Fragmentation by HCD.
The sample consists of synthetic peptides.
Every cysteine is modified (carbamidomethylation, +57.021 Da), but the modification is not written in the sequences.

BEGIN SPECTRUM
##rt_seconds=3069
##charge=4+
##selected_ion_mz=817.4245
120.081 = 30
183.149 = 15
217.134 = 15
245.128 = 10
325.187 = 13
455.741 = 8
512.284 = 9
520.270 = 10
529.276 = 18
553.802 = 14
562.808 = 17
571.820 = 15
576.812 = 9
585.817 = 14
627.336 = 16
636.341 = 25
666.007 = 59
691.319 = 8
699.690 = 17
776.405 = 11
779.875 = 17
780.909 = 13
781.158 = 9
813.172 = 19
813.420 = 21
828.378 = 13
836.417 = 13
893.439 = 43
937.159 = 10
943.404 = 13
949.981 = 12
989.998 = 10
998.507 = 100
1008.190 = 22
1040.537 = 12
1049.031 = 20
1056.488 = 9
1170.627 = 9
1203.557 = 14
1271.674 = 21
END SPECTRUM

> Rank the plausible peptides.
FPDVLRNQSLTPINIQNIFLDHCVQER - almost certain, 99%

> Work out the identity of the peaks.
120.081 is F immonium; 217.134 is a2; 245.128 is b2; 325.187 is int(PIN); 520.270 is b9-H2O++; 529.276 is b9++; 576.812 is b10-H2O++; 585.817 is b10++; 627.336 is b11-H2O++; 636.341 is b11++; 666.007 is y16+++; 691.319 is y5; 699.690 is y17+++; 779.875 is y12++; 813.172 is precursor-NH3++++; 813.420 is precursor-NH3++++ iso1; 828.378 is y6; 836.417 is y13++; 893.439 is y14++; 943.404 is y7; 949.981 is y15++; 989.998 is y16-NH3++; 998.507 is y16++; 1008.190 is y25+++; 1040.537 is y26+++; 1049.031 is y17++; 1056.488 is y8; 1170.627 is b10; 1203.557 is y9; 1271.674 is b11

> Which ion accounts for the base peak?
That peak, m/z 998.507, is y16++: the last 16 residues (PINIQNIFLDHCVQER), charge 2+.

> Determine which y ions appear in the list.
y5, y6, y7, y8, y9, y12, y13, y14, y15, y16, y17, y25 and y26.